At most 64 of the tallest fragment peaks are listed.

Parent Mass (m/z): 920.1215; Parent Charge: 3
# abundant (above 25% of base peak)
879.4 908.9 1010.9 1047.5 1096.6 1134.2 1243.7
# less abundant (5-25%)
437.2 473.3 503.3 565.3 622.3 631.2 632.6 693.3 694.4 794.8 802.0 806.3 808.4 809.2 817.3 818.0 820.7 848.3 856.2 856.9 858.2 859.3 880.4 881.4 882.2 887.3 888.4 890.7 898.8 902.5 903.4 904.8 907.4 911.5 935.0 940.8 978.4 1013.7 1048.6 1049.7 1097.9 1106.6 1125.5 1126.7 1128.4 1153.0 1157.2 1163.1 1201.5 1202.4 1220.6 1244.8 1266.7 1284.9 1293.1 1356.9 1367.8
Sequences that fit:
#1 [TMT6plex]-YGDQWPAPVLNYM[Oxidation]VANEQYVR: 99%
Modified residues: a TMT 6/10/11-plex tag on the N-terminus and oxidation on M13; Elemental formula: C123[13C]4H185N30[15N]O36S; Monoisotopic mass: 2757.3424 Da; Precursor mass error: +0.1 ppm; Bonds covered: 6 of 20; Taxon: Paratrimastix pyriformis; Measured neutral mass: 2757.343 Da
Peak labels: y7+ or b5+ 879.4, b7+ 1047.5, y8+ 978.4, y4+ or b3+ 565.3, y16++ or b14++ 940.8, y5+ 694.4, b4+ 693.3, y9+ 1125.5, y3+ 437.2, y9+ iso1 1126.7

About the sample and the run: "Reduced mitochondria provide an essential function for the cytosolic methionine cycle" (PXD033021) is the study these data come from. The biological material was derived from Paratrimastix pyriformis. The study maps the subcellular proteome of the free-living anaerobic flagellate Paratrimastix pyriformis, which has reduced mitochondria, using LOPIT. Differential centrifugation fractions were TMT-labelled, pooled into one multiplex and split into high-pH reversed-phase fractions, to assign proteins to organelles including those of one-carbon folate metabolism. Experimental condition: material: cells; tmt channels: differential centrifugation subcellular fractions (LOPIT). Enzyme: trypsin. MS instrument: Orbitrap Fusion | fragmentation: CID. Expect fragment mass errors of up to 0.5 m/z.